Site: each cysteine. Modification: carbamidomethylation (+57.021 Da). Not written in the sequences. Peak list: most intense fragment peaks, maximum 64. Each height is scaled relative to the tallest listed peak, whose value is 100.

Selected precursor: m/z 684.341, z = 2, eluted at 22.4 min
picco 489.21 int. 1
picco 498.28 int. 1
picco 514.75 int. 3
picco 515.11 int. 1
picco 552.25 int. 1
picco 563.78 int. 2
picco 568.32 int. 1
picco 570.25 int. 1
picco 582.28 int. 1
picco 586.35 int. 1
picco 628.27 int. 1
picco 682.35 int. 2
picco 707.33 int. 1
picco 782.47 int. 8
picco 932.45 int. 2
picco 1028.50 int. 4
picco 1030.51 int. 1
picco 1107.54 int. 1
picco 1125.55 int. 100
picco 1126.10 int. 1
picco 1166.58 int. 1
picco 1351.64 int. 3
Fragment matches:
582.28 → y(5)
1028.50 → y(9)
514.75 → y(9)++
1125.55 → y(10) +P
1107.54 → y(10)-H2O
Best match: LEPPSYVYNASK, 0.90
Mods: none; Formula: C63H94N14O20; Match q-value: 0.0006; Protein's organism: Periconia digitata; Measured neutral mass: 1366.667 Da; Order taken from the database: L1-E2, P4-V7, Y8-K12

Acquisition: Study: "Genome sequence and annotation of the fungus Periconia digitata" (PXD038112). Species: Periconia digitata. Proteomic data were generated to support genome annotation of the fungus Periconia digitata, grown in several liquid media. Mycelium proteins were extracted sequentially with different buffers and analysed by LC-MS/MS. Recorded for this sample: strain: Y3 (CNCM I-4278); material: mycelium. The peptides result from digestion with trypsin. The spectra were recorded on timsTOF Pro.